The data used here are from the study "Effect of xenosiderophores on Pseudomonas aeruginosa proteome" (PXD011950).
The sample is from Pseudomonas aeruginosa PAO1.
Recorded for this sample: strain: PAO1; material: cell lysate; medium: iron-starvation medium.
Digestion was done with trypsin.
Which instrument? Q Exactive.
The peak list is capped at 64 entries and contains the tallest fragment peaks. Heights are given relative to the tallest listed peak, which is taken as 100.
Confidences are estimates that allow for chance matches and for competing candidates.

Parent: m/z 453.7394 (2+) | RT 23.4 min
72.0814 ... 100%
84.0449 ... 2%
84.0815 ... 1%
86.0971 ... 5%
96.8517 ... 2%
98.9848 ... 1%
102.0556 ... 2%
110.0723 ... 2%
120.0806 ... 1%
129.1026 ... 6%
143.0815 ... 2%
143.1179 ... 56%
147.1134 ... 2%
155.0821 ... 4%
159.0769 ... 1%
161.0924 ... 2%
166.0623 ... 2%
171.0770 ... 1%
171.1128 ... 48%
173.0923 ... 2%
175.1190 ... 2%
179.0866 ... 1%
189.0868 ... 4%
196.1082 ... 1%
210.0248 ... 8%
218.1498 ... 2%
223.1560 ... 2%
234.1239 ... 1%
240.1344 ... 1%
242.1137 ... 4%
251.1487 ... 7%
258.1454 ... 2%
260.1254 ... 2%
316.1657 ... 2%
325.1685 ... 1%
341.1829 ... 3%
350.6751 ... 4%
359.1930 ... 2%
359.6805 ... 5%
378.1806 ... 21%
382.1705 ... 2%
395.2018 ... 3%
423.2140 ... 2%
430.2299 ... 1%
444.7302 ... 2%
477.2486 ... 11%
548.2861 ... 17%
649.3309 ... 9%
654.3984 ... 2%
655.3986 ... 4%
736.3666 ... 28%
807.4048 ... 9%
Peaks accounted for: y1 +K at 147.1134; y2 +A at 218.1498; y3 +C[Carbamidomethyl] at 378.1806; y4 +V at 477.2486; y5 +A at 548.2861; y6 +T at 649.3309; y6++ at 325.1685; y7 +S at 736.3666; y8 +A at 807.4048; b2 +VA at 171.1128; b3 +S at 258.1454; b4 +T at 359.1930; b5 +A at 430.2299; y1-H2O at 129.1026; y6-H2O++ at 316.1657; y7-H2O++ at 359.6805; y8-H2O++ at 395.2018; b3-H2O at 240.1344; b4-H2O at 341.1829; a2 at 143.1179; precursor-H2O++ at 444.7302; int TA-H2O at 155.0821; int AS at 159.0769; int ST-CO at 161.0924; int ST-H2O at 171.0770; int TA at 173.0923; int ST at 189.0868; int AST-H2O at 242.1137; int AST at 260.1254; imm(V) at 72.0814; imm(K-NH3) at 84.0815
Best hit: VASTAVC[Carbamidomethyl]AK, firm
Modifications: carbamidomethylation on C7 | Elemental formula: C37H67N11O13S | Calculated mass: 905.4641 Da | Share of listed intensity explained: 87% | Backbone bonds with an ion: 8 of 8 | Protein: 2-methylcitrate dehydratase (prpD, Q9I5E6) | Location: 178-186 | Species: Pseudomonas aeruginosa | Neutral mass: 905.464 Da